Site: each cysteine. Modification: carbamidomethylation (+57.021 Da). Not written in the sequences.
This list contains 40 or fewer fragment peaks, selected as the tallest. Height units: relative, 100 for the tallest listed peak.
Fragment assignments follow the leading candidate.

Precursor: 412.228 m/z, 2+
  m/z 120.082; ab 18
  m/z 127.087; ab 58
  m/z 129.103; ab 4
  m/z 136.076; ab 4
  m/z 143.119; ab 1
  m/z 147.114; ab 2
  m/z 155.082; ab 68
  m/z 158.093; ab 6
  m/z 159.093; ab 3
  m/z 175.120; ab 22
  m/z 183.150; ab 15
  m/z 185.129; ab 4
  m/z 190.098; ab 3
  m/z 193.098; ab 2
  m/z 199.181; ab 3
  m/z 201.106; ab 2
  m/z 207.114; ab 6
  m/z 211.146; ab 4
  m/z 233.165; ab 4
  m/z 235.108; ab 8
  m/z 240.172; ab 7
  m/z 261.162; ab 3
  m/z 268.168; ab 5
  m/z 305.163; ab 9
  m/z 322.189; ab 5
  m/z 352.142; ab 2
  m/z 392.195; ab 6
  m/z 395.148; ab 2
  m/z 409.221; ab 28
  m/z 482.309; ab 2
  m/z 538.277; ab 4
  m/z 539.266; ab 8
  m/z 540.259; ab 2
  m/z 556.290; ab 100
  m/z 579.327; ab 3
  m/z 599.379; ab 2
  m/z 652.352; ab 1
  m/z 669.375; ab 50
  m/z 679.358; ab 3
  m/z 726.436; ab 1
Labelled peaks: 175.120 -> y1 | 322.189 -> y2 | 409.221 -> y3 | 556.290 -> y4 | 669.375 -> y5 | 155.082 -> b2 | 268.168 -> b3 | 158.093 -> y1-NH3 | 305.163 -> y2-NH3 | 392.195 -> y3-NH3 | 538.277 -> y4-H2O | 539.266 -> y4-NH3 | 652.352 -> y5-NH3 | 127.087 -> a2 | 240.172 -> a3 | 183.150 -> int. PI-CO | 207.114 -> int. FS-CO | 211.146 -> int. PI | 233.165 -> int. IF-CO | 235.108 -> int. FS | 261.162 -> int. IF | 120.082 -> immonium F
Plausible peptides:
- GPIFSFR 99%
Elemental formula: C40H58N10O9 | Matched intensity: 90% | Bonds covered: 5 of 6 | Precursor neutral mass: 822.441 Da

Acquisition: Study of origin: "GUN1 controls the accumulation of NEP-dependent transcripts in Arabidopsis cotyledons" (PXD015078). Organism: Arabidopsis thaliana. Digestion protease: trypsin. The data come from Q Exactive.